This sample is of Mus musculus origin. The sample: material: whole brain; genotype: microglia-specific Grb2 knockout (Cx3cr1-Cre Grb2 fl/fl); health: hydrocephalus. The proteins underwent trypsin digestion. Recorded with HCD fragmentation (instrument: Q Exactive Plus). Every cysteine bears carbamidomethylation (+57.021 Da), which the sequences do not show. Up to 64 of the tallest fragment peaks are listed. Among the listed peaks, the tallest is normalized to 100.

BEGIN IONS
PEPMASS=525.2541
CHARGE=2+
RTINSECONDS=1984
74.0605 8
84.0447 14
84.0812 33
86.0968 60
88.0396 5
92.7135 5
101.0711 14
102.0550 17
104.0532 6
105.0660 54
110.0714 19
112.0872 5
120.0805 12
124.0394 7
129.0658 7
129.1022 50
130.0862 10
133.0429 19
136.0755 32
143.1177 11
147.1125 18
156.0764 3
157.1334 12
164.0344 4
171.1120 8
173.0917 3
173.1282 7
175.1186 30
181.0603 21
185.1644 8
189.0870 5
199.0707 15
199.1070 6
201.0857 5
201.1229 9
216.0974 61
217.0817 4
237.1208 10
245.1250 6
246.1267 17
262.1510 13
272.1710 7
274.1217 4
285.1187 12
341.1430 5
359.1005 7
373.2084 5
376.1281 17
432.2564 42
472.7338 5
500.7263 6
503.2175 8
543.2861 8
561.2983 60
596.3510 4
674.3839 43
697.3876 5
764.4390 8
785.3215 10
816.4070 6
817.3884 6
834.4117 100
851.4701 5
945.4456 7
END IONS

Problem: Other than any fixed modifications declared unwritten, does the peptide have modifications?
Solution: No, none to report.

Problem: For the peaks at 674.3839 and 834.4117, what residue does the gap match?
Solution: With a residue mass of 160.0306, cysteine (C) with carbamidomethylation matches the gap of 160.0278.

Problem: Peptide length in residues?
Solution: Residues: 9.

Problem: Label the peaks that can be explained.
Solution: y1 +R = 175.12; y2 +S = 262.15; y4 +GI = 432.26; y5 +E = 561.30; y6 +I = 674.38; y7 +C = 834.41; b2 +SQ = 216.10; b3 +C = 376.13; y2-NH3 = 245.13; y5-H2O = 543.29; y7-H2O = 816.41; y7-NH3 = 817.39; y8-NH3 = 945.45; y8-H2O^2 = 472.73; b2-NH3 = 199.07; b3-NH3 = 359.10; internal GI-CO = 143.12; internal GI = 171.11; internal IS-CO = 173.13; internal IS = 201.12; internal CI-CO = 246.13; internal CI = 274.12; immonium E-H2O = 84.04; immonium L/I = 86.10; immonium Q = 101.07; immonium E = 102.06; immonium R-NH3 = 112.09; immonium C(cam) = 133.04

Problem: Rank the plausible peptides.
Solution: SQCIEGISR, very high

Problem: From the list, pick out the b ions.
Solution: b2 and b3.

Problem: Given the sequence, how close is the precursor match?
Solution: The m/z should be 525.2558 in theory, so the error is -3.3 ppm.